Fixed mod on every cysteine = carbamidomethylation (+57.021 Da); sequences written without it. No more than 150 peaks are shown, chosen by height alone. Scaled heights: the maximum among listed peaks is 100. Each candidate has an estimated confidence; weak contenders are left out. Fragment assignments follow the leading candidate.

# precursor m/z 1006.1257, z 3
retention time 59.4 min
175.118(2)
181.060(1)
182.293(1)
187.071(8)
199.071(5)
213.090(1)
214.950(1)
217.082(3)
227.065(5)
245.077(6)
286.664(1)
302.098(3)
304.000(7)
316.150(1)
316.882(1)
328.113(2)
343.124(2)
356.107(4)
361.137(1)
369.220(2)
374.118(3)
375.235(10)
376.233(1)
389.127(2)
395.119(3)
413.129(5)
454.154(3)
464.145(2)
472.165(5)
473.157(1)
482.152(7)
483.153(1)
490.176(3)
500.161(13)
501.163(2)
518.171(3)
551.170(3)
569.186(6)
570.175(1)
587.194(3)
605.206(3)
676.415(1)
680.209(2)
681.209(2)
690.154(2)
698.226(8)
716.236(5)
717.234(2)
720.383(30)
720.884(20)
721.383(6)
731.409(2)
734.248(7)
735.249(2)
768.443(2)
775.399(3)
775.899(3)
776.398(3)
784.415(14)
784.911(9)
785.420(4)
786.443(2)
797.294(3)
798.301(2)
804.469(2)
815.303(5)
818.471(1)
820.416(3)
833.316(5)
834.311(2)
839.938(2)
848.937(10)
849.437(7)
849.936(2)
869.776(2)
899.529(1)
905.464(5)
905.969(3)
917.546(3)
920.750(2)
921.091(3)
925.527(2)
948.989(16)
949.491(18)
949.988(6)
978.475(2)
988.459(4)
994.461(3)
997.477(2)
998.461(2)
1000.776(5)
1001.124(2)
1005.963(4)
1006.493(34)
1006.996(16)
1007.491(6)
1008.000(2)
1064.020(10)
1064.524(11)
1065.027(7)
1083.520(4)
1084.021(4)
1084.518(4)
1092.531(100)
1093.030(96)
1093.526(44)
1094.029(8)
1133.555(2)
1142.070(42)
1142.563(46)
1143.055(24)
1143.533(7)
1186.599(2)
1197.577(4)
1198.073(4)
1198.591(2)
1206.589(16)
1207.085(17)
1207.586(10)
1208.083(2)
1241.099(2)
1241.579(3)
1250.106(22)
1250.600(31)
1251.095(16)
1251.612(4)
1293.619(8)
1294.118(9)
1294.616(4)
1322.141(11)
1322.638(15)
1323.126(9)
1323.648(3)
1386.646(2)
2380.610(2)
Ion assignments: 175.118 [y1]; 187.071 [internal EG]; 217.082 [a2]; 227.065 [b2-18]; 245.077 [b2]; 302.098 [internal DEG]; 316.150 [internal SEV]; 356.107 [b3-18]; 361.137 [internal EGSS]; 374.118 [b3]; 375.235 [y3]; 413.129 [b4-18]; 490.176 [a5]; 500.161 [b5-18]; 501.163 [b5-18 isotope]; 518.171 [b5]; 587.194 [b6-18]; 605.206 [b6]; 716.236 [b7-18]; 717.234 [b7-18 isotope]; 720.383 [y14^2+]; 720.884 [y14^2+ isotope]; 721.383 [y14^2+ 2nd isotope]; 731.409 [y7]; 734.248 [b7]; 735.249 [b7 isotope]; 775.399 [y15-18^2+]; 775.899 [y15-18^2+ isotope]; 776.398 [y15-18^2+ 2nd isotope]; 784.415 [y15^2+]; 784.911 [y15^2+ isotope]; 815.303 [b8-18]; 833.316 [b8]; 839.938 [y16-18^2+]; 848.937 [y16^2+]; 849.437 [y16^2+ isotope]; 849.936 [y16^2+ 2nd isotope]; 905.464 [y17^2+]; 905.969 [y17^2+ isotope]; 948.989 [y18^2+]; 949.491 [y18^2+ isotope]; 949.988 [y18^2+ 2nd isotope]; 1064.020 [y20^2+]; 1064.524 [y20^2+ isotope]; 1065.027 [y20^2+ 2nd isotope]; 1083.520 [y21-18^2+]; 1084.021 [y21-18^2+ isotope]; 1084.518 [y21-18^2+ 2nd isotope]; 1092.531 [y21^2+]; 1093.030 [y21^2+ isotope]; 1093.526 [y21^2+ 2nd isotope]; 1094.029 [y21^2+ 3rd isotope]; 1133.555 [y22-17^2+]; 1142.070 [y22^2+]; 1142.563 [y22^2+ isotope]; 1143.055 [y22^2+ 2nd isotope]; 1186.599 [y12]; 1197.577 [y23-18^2+]; 1198.073 [y23-18^2+ isotope]; 1206.589 [y23^2+]; 1207.085 [y23^2+ isotope]; 1207.586 [y23^2+ 2nd isotope]; 1208.083 [y23^2+ 3rd isotope]; 1241.099 [y24-18^2+]; 1241.579 [y24-17^2+]; 1250.106 [y24^2+]; 1250.600 [y24^2+ isotope]; 1251.095 [y24^2+ 2nd isotope]; 1293.619 [y25^2+]; 1294.118 [y25^2+ isotope]; 1294.616 [y25^2+ 2nd isotope]; 1322.141 [y26^2+]; 1322.638 [y26^2+ isotope]; 1386.646 [y27^2+]
First choice: EDEGSSEVGDDSLEQPRPAGTEALGDSLR (confidence 0.99)
Mods: none
Chemical formula: C121H194N36O54
Calculated mass: 3015.3541 Da
Matched intensity: 79%
Backbone bonds with an ion: 17 of 28
Protein match: TMX4 protein (TMX4, A6H732)
Residues: 307-335
Species: Bos taurus
Observed mass: 3015.355 Da
Order not shown by the fragments: E1-D2, P16-R17, P18-E22, A23-D26, S27-L28

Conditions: This one is from Bos taurus. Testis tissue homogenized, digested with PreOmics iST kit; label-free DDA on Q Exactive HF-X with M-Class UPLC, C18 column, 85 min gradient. Sample details: material: testes parenchyma. The protease here was trypsin. The method of fragmentation was HCD.